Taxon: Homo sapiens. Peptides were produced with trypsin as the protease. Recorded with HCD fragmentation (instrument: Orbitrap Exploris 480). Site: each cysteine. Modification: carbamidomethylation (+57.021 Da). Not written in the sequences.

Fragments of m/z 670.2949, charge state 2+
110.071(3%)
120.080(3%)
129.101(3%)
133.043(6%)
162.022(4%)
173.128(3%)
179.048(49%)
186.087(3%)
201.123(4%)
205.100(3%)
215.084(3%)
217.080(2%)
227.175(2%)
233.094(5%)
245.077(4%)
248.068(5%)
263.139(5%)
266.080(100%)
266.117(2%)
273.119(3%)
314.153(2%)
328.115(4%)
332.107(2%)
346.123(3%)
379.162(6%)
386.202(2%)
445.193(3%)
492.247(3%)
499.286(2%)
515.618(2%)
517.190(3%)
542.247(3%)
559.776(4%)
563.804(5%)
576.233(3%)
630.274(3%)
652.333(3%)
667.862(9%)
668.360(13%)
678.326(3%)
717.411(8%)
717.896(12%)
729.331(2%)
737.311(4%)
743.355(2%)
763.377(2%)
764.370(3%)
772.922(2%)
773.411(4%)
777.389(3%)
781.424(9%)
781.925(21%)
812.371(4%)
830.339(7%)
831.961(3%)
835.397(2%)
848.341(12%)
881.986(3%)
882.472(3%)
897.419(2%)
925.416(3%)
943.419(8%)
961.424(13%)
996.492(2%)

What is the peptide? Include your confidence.
MTVDESGQLISC
Posterior probability: 0.99

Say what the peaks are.
y1 +C = 179.048; y2 +S = 266.080; y3 +I = 379.162; y4 +L = 492.247; b2 +MT = 233.094; b5 +VDE = 576.233; b8 +SGQ = 848.341; b9 +L = 961.424; y2-H2O = 248.068; b2-H2O = 215.084; b3-H2O = 314.153; b8-H2O = 830.339; b9-H2O = 943.419; a2 = 205.100; int(TV-CO) = 173.128; int(GQ) = 186.087; int(TV) = 201.123; int(ES) = 217.080; int(LI) = 227.175; int(DE) = 245.077; int(SGQ) = 273.119; int(DES) = 332.107; int(SGQL) = 386.202; int(TVDE) = 445.193; Imm-C(cam) = 133.043

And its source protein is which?
WD repeat-containing protein 1 (WDR1, O75083), residues 371 to 382.

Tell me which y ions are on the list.
y1, y2, y3 and y4.

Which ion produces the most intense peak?
At m/z 266.080 the ion is y2, which denotes the last 2 residues (SC), charge 1+.

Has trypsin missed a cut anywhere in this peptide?
No missed cleavages.